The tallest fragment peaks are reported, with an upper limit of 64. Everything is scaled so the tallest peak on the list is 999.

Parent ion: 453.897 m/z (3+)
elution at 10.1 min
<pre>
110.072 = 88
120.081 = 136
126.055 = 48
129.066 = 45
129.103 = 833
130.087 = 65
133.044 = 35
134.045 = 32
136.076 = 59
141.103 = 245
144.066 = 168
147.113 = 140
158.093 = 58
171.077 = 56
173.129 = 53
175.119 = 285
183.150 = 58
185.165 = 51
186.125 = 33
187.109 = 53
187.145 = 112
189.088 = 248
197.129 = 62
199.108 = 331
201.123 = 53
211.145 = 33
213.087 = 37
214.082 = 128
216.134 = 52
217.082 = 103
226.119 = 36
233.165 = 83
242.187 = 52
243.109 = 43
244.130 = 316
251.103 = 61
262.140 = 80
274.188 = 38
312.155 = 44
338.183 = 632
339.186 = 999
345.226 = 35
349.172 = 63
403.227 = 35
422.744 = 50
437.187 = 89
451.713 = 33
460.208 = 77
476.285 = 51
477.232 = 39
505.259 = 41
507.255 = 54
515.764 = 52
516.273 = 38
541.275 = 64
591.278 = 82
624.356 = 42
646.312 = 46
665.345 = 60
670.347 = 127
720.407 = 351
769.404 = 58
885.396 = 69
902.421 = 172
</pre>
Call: DTIKPDVNQSKD (0.99)
Formula: C56H94N16O23
Theoretical neutral mass: 1358.6678 Da
Cleavages seen: 9 of 11
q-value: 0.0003
Species: Danio rerio
Precursor neutral mass: 1358.669 Da
Peptide ends: one end was not made by the enzyme
Stretches of unproven order: D1-T2, P5-D6
Annotation: 244.13 is y2-H2O, 189.09 is a2, 902.42 is y8, 670.35 is b6, 217.08 is b2, 591.28 is y5, 262.14 is y2, 460.21 is y4-NH3, 885.40 is y8-NH3, 349.17 is y3, 769.40 is b7, 507.26 is y9-NH3++, 515.76 is y9++, 312.16 is b3-H2O, 477.23 is y4, 451.71 is y8++, 134.05 is y1

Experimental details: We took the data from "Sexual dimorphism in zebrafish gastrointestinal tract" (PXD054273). Sample from Danio rerio. Sample details: material: gastrointestinal tract. Digestion protease: trypsin. Spectra were recorded on Q Exactive HF using HCD fragmentation.